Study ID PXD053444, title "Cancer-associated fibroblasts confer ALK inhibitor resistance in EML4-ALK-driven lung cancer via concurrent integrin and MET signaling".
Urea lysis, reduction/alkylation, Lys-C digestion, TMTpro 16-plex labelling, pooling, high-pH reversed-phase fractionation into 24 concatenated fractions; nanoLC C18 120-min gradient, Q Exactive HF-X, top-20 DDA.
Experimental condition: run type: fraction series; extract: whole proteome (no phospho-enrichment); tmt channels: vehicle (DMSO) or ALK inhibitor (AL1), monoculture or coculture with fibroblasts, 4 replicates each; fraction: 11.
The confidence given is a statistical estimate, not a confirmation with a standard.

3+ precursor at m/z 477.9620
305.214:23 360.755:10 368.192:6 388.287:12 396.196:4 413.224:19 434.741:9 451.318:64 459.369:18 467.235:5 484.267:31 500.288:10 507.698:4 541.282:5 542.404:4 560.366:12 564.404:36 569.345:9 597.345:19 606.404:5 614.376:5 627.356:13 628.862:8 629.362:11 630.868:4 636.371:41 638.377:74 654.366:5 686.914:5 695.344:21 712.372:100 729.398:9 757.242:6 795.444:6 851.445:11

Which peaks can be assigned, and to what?
y1 +K(+304.21) 451.318, y2 +L 564.404, y3^2 +R 360.755, b4 413.224, b5 +A 484.267, b6 +L 597.345, b7 +D 712.372, b8^2 +R 434.741, b4-NH3 396.196, b5-NH3 467.235, b7-NH3 695.344, b8-NH3 851.445, tag ion 305.214

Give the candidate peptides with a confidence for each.
RGQAALDRLK(+304.21), probability 99%